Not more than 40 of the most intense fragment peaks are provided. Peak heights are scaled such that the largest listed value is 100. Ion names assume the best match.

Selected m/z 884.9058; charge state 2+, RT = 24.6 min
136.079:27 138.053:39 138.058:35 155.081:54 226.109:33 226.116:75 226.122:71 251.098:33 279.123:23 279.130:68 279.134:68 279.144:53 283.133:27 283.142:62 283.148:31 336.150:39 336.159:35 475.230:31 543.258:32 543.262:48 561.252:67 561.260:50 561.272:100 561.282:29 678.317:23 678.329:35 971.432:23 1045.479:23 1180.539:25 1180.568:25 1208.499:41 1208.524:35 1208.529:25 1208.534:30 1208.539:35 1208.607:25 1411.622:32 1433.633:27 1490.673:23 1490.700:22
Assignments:
279.134	y2
336.159	y3
561.272	y5
543.258	b5
1045.479	b10
1208.539	b11
1433.633	b13
1490.673	b14
971.432	b9-NH3
1180.539	a11
283.142	int PQG
ID: YPQGPYPQGGYPQGPY - 0.90
Bond coverage: 5 of 15 | Source protein: Protein lifeguard 1 (GRINA, Q7Z429) | Taxon: Homo sapiens | Residues whose order the peaks leave open: Y1-P5, Y6-G10, P12-Q13, P15-Y16

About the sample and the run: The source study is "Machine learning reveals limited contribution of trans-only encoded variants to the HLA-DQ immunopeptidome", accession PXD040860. Sample: Homo sapiens. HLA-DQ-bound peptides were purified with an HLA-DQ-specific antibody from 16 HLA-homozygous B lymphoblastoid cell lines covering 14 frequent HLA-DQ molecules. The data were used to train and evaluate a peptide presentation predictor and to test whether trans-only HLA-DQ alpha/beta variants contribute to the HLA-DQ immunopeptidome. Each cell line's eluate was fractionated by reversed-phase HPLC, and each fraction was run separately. Conditions of this sample: run type: fraction series; strain: IHW09043; material: HLA-homozygous B lymphoblastoid cells; medium: RPMI with 15% fetal bovine serum and sodium pyruvate; extract: HLA-DQ-bound peptides (SPVL3 antibody affinity eluate); fraction: RP-HPLC fraction 21. No enzymatic digestion preceded the measurement of these peptides. The mass spectrometer was TripleTOF 5600.